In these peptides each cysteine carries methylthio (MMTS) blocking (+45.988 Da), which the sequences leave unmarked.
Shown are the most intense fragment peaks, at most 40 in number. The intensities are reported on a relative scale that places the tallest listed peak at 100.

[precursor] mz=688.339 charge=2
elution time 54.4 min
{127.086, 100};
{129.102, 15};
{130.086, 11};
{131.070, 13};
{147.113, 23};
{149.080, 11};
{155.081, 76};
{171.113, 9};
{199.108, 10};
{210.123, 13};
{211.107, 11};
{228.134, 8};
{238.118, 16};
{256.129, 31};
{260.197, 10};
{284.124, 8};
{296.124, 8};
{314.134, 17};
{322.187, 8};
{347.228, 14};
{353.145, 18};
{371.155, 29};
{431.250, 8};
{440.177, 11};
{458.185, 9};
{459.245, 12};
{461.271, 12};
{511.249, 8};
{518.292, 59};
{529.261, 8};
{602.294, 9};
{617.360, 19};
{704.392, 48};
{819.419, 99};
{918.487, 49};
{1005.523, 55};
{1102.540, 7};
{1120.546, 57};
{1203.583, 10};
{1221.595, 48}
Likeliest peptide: GPTDSVDSVGNSIK
Match probability: 0.99
Chemical formula: C56H94N16O24 | Monoisotopic mass: 1374.6627 Da | Matched intensity: 90% | Bonds covered: 12 of 13 | Source protein: Rhodanese domain-containing protein (AXG93_4295s1340, A0A176WAV0) | Position in protein: 343-356 | Protein's organism: Marchantia polymorpha | Order not shown by the fragments: G1-P2
Fragment annotation: 147.11 = y1, 260.20 = y2, 347.23 = y3, 461.27 = y4, 518.29 = y5, 617.36 = y6, 704.39 = y7, 819.42 = y8, 918.49 = y9, 1005.52 = y10, 1120.55 = y11, 1221.60 = y12, 155.08 = b2, 256.13 = b3, 371.16 = b4, 458.19 = b5, 129.10 = y1-H2O, 130.09 = y1-NH3, 1102.54 = y11-H2O, 1203.58 = y12-H2O, 602.29 = y12-H2O²⁺, 238.12 = b3-H2O, 353.15 = b4-H2O, 440.18 = b5-H2O, 127.09 = a2, 228.13 = a3, 171.11 = int. PT-CO, 199.11 = int. PT, 296.12 = int. PTD-H2O, 314.13 = int. PTD

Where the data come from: Sampled organism(s): Marchantia polymorpha. Cleavage enzyme: trypsin. Tandem mass spectra were obtained on Orbitrap Exploris 480 by means of HCD fragmentation.